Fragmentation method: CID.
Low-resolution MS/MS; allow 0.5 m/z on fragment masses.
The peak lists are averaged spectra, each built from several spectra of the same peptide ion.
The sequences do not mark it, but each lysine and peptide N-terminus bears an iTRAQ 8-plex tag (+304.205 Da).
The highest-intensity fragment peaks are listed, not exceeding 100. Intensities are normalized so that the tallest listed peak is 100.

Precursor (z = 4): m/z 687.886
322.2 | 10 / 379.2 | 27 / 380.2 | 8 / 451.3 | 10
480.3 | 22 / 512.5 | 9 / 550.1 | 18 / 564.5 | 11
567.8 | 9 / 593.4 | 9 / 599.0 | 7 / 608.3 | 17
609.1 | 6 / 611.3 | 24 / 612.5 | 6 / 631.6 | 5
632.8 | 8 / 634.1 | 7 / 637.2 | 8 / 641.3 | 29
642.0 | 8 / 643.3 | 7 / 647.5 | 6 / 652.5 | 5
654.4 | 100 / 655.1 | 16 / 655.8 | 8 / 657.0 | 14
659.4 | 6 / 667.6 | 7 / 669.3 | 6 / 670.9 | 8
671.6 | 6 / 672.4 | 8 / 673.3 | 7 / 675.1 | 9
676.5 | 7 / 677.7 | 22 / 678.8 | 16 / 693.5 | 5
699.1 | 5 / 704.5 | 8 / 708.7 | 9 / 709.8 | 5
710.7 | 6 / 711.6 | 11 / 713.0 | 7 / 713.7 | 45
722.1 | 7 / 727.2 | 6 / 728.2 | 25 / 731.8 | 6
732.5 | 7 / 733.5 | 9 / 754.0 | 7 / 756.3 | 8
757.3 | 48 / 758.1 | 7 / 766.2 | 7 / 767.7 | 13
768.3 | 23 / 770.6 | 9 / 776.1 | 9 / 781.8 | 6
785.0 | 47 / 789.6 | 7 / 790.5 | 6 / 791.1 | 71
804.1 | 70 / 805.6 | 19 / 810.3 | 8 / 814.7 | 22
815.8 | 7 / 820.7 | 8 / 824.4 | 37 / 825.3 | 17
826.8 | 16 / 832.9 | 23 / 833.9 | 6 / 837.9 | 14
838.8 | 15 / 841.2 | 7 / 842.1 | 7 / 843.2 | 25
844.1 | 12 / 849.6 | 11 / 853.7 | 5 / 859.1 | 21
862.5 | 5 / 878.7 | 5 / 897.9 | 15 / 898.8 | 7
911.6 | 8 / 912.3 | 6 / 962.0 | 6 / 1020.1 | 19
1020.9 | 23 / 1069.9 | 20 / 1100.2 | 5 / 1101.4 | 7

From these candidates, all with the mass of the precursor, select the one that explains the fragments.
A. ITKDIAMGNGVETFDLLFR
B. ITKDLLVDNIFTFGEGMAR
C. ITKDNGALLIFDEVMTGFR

C, sequence ITKDNGALLIFDEVMTGFR. Count of matched b and y ions: 9 for A, 5 for B and 17 for C.

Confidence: 99%
Annotated peaks: y2 322.2; y3 379.2; y3 iso1 380.2; y4 480.3; y10^2 608.3; y5 611.3; y5 iso1 612.5; b7^2 655.1; b8^2 711.6; b9^2 768.3; y14^2 785.0; b10^2 824.4; b13^2 1020.1; b14^2 1069.9; y9 1101.4